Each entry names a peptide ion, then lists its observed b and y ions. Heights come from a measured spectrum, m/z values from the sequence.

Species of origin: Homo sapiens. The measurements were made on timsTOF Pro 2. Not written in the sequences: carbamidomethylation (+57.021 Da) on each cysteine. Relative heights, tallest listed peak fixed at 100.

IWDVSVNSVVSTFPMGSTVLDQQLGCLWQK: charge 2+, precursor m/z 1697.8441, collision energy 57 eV
461.251; 77 [y3]
514.266; 77 [b4]
791.387; 32 [y6]
814.409; 32 [b7]
904.471; 100 [y7]
1000.510; 32 [b9]
1032.530; 74 [y8]
1099.578; 39 [b10]
1275.615; 35 [y10]
1287.658; 45 [b12]

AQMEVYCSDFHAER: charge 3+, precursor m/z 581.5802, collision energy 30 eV
200.103; 9 [b2]
304.162; 37 [y2]
375.199; 100 [y3]
387.680; 60 [y6^2+]
460.186; 16 [b4]
511.211; 50 [y8^2+]
512.258; 30 [y4]
559.254; 24 [b5]
592.743; 24 [y9^2+]
642.277; 46 [y10^2+]
659.326; 21 [y5]
706.799; 22 [y11^2+]
722.318; 9 [b6]
774.353; 29 [y6]
861.385; 50 [y7]
1021.416; 43 [y8]
1184.479; 9 [y9]
1283.547; 39 [y10]
1412.590; 8 [y11]

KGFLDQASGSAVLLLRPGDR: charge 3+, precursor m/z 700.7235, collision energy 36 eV
333.192; 8 [b3]
413.748; 40 [y7^2+]
424.219; 33 [b8^2+]
444.220; 100 [y4]
446.276; 17 [b4]
470.290; 33 [y8^2+]
561.303; 28 [b5]
627.370; 58 [y12^2+]
637.841; 74 [b13^2+]
670.886; 50 [y13^2+]
689.362; 9 [b6]
706.404; 30 [y14^2+]
770.434; 43 [y15^2+]
827.947; 43 [y16^2+]
828.975; 36 [b16^2+]
884.489; 53 [y17^2+]
904.452; 25 [b9]
906.012; 32 [b18^2+]
939.573; 39 [y8]
958.023; 60 [y18^2+]
986.534; 12 [y19^2+]
1062.521; 8 [b11]
1161.590; 38 [b12]